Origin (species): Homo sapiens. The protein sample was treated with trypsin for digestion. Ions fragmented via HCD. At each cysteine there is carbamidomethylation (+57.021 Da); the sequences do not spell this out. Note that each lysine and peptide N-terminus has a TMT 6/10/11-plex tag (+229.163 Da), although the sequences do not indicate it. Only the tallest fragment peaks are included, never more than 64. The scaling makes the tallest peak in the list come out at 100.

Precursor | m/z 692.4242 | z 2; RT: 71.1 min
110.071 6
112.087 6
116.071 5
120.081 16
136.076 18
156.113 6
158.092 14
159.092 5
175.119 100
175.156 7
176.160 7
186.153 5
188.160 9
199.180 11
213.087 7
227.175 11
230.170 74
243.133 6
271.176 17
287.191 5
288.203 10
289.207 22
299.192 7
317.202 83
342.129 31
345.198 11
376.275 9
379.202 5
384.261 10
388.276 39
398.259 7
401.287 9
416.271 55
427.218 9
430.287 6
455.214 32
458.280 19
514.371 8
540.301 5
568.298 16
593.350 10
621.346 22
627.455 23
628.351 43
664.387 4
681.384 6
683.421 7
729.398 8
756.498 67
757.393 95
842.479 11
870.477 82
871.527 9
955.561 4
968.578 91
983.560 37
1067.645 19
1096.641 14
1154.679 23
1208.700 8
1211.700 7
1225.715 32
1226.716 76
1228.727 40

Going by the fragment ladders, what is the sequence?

Precursor (2+) at m/z 692.4242: neutral mass 1382.834 Da.

For the y series, read from the C-terminus and start from water plus a proton (19.018):
y1 175.119: +156.101 = R
y2 288.203: +113.084 = L/I
y3 401.287: +113.084 = L/I
y4 514.371: +113.084 = L/I
y5 627.455: +113.084 = L/I
y6 756.498: +129.043 = E
y7 871.527: +115.029 = D
y8 968.578: +97.051 = P
y9 1067.645: +99.067 = V
Beyond the last y ion, up to the whole peptide (MH+): 316.20 = S with the terminal +229.16

b series, read from the N-terminus, starting from a proton (1.007):
b1 317.202: +316.195 = S with the terminal +229.16
b2 416.271: +99.069 = V
b4 628.351: +212.080 = a gap that fits D + P (order open)
b5 757.393: +129.042 = E
b6 870.477: +113.084 = L/I
b7 983.560: +113.083 = L/I
b8 1096.641: +113.081 = L/I
The gap from the last b ion to the whole peptide (MH+, less water) is 269.19, which corresponds to a gap that fits L/I + R (order open)

The peptide comes out as SVPDEIILLR, calculated mass 1382.834 Da. Note that the steps do not separate L from I.

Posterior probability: 0.99
Interpreted peaks:
* 175.119 = y1
* 288.203 = y2
* 401.287 = y3
* 514.371 = y4
* 627.455 = y5
* 756.498 = y6
* 871.527 = y7
* 968.578 = y8
* 1067.645 = y9
* 317.202 = b1
* 416.271 = b2
* 628.351 = b4
* 757.393 = b5
* 870.477 = b6
* 983.560 = b7
* 1096.641 = b8
* 158.092 = y1-17
* 271.176 = y2-17
* 384.261 = y3-17
* 398.259 = b2-18
* 289.207 = a1
* 388.276 = a2
* 729.398 = a5
* 842.479 = a6
* 955.561 = a7
* 683.421 = precursor-18(2+)
* 199.180 = int(II-28)
* 213.087 = int(PD)
* 227.175 = int(II)
* 243.133 = int(EI)
* 342.129 = int(PDE)
* 455.214 = int(PDEI)
* 568.298 = int(PDEII)
* 681.384 = int(PDEIIL)
* 112.087 = imm R-17
* 230.170 = whole tag